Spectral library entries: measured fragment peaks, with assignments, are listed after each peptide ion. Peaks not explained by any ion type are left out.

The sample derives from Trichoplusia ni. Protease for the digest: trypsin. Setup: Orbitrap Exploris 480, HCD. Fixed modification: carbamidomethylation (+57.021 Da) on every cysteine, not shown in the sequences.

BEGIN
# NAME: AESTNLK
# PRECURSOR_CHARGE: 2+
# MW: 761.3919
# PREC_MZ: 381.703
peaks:
129.10 | 12 <y_1-18>
130.09 | 5 <y_1-17>
147.11 | 16 <y_1>
171.08 | 5 <int(ST-18)>
173.09 | 100 <a_2>
189.09 | 4 <int(ST)>
200.14 | 5 <int(NL-28)>
201.09 | 33 <b_2>
216.10 | 5 <int(TN)>
228.13 | 3 <int(NL)>
242.19 | 3 <y_2-18>
260.20 | 15 <y_2>
285.12 | 9 <int(STN-18)>
303.13 | 22 <int(STN)>
357.21 | 8 <y_3-17>
374.24 | 14 <y_3>
416.21 | 7 <int(STNL)>
432.17 | 2 <int(ESTN)>
457.28 | 2 <y_4-18>
458.26 | 2 <y_4-17>
475.29 | 12 <y_4>
544.31 | 6 <y_5-18>
562.32 | 91 <y_5>
673.35 | 13 <y_6-18>
691.36 | 21 <y_6>
END
Confidence: 0.99